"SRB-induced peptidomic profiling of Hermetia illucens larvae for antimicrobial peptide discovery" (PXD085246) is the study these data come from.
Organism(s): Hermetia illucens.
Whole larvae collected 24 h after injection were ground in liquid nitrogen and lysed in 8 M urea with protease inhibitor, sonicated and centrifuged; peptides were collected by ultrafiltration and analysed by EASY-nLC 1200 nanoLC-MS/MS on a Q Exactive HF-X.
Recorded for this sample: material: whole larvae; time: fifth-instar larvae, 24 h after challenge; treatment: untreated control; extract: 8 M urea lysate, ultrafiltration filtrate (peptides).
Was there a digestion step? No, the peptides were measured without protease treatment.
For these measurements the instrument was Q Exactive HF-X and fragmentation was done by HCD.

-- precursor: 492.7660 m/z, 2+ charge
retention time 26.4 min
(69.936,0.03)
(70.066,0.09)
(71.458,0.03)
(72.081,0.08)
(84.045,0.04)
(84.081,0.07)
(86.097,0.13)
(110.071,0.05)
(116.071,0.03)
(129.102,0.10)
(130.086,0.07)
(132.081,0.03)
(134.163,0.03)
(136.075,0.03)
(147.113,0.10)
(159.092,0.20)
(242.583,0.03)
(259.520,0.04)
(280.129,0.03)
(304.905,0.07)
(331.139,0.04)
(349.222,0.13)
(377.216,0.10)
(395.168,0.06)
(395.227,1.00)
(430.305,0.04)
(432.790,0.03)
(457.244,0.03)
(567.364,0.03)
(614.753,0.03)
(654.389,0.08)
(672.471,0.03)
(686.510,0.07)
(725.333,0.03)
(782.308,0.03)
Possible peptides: {"SGWSHGLIK": "99%"}
Mods: none
Molecular formula: C45H69N13O12
Error: -1.4 ppm
Protein: Uncharacterized protein (HERILL_LOCUS8684, A0A7R8URU7)
Protein positions: 567-575
Residues the ladder does not order: S1-W3, G6-L7
Ion assignments: 159.092 -> immonium W, 86.097 -> immonium L/I, 147.113 -> y1, 129.102 -> y1-H2O, 654.389 -> y6, 130.086 -> y1-NH3, 84.081 -> immonium K-NH3, 110.071 -> immonium H, 430.305 -> y4, 331.139 -> b3, 567.364 -> y5, 725.333 -> b7